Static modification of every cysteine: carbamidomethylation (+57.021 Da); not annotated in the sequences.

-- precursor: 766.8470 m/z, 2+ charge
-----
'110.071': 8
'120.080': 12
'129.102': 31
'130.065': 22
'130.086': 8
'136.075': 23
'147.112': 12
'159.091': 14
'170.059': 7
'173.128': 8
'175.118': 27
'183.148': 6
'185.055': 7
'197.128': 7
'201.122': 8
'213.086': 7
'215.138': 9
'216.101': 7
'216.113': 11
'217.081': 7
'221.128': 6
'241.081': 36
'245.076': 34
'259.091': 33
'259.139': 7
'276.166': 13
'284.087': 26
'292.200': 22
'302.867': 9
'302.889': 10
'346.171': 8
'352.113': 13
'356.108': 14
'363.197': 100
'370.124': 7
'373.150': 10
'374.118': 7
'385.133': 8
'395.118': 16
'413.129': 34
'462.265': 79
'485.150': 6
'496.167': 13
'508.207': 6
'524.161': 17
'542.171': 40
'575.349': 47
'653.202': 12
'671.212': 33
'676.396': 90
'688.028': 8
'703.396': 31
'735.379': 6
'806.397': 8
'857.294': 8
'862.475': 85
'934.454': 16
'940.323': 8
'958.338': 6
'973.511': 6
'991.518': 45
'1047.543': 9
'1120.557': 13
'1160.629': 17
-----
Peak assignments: 175.118 y1; 276.166 y2; 363.197 y3; 462.265 y4; 575.349 y5; 676.396 y6; 862.475 y7; 991.518 y8; 1120.557 y9; 284.087 b3; 413.129 b4; 542.171 b5; 671.212 b6; 857.294 b7; 958.338 b8; 259.139 y2-NH3; 346.171 y3-NH3; 973.511 y8-H2O; 395.118 b4-H2O; 524.161 b5-H2O; 653.202 b6-H2O; 940.323 b8-H2O; 385.133 a4; 197.128 internal TI-H2O; 215.138 internal TI; 217.081 internal DE-CO; 241.081 internal EE-H2O; 245.076 internal DE; 259.091 internal EE; 356.108 internal DEE-H2O; 374.118 internal DEE; 159.091 imm W
What it could be:
1. [-17.0265]-QGDEEEWTIVSTR 99%
Precursor error: +0.2 ppm
Bonds covered: 10 of 12
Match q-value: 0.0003
Protein match: Titin (Ttn, A2ASS6)
Residues: 28996-29008
Protein's organism: Mus musculus

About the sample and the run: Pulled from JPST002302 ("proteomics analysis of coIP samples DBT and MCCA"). The sample is from Mus musculus. Conditions of this sample: genotype: wild type; treatment: anti-DBT antibody pull-down. The proteins had been digested by trypsin. Setup: Q Exactive, HCD.